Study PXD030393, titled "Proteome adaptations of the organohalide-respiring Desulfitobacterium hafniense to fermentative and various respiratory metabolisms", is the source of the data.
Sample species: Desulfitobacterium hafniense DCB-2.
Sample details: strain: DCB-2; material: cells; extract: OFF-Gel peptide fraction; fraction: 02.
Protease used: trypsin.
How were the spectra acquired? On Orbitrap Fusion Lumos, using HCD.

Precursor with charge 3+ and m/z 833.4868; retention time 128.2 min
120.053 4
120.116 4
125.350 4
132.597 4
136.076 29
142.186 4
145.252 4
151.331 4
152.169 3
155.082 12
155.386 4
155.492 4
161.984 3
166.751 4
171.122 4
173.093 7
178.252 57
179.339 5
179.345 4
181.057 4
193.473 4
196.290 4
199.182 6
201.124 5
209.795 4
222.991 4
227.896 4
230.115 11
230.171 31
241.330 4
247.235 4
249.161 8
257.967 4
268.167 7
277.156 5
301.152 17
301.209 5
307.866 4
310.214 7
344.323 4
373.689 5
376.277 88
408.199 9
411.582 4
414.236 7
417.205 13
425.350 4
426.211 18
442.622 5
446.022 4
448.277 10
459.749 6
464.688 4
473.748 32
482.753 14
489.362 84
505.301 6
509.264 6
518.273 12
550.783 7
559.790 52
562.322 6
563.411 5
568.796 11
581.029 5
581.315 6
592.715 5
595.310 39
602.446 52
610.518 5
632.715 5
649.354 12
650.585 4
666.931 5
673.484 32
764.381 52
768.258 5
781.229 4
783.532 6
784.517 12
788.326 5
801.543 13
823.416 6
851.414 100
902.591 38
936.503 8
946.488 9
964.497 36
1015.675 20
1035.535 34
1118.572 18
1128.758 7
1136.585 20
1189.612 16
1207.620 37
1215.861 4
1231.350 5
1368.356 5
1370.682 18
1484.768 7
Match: [TMT6plex]-AFGGSDSLATAYIITQAILK[TMT6plex]
Conf.: secure
Elemental formula: C109[13C]8H190N24[15N]2O33
Precursor error: +7.5 ppm
Intensity explained: 63%
Bonds covered: 19 of 19
Protein's organism: Desulfitobacterium hafniense
Observed mass: 2497.439 Da
Labelled peaks: 376.277 [y1], 489.362 [y2], 602.446 [y3], 673.484 [y4], 801.543 [y5], 902.591 [y6], 1015.675 [y7], 1128.758 [y8], 301.209 [b1], 448.277 [b2], 505.301 [b3], 562.322 [b4], 649.354 [b5], 764.381 [b6], 851.414 [b7], 964.497 [b8], 1035.535 [b9], 1136.585 [b10], 1207.620 [b11], 1370.682 [b12], 784.517 [y5-NH3], 946.488 [b8-H2O], 1118.572 [b10-H2O], 1189.612 [b11-H2O], 823.416 [a7], 936.503 [a8], 155.082 [int AT-H2O], 173.093 [int AT], 201.124 [int SL], 230.115 [int TQ], 249.161 [int YI-CO], 277.156 [int YI], 301.152 [int TQA], 414.236 [int ITQA], 136.076 [imm. Y], 230.171 [whole tag]